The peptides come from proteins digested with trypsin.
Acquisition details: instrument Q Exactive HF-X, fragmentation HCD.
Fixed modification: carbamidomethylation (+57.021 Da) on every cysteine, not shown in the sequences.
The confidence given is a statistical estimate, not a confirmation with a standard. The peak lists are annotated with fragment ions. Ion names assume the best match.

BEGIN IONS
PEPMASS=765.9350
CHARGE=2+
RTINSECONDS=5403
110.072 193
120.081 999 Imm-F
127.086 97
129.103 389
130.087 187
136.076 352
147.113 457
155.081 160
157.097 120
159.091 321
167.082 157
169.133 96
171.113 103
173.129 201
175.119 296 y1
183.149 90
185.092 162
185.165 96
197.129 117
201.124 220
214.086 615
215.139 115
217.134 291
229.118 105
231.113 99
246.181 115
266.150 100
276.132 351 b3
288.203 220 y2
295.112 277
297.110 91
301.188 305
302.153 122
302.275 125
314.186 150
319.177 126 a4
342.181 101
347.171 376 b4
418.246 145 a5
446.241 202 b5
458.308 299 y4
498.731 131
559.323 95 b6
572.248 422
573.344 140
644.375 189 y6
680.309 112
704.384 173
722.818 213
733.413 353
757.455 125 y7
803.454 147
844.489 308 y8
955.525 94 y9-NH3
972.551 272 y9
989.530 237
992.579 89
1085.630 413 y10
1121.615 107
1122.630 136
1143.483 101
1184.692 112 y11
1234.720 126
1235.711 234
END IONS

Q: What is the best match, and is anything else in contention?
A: AGFAVLQSLAN[+0.9840]GLLR
Probability: 99%
Next best: n/a

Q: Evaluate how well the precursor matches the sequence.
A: Using the theoretical m/z of 765.9356, one obtains an error of -0.7 ppm.

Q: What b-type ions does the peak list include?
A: b3, b4, b5 and b6.

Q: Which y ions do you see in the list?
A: y1, y2, y4, y6, y7, y8, y9, y10 and y11.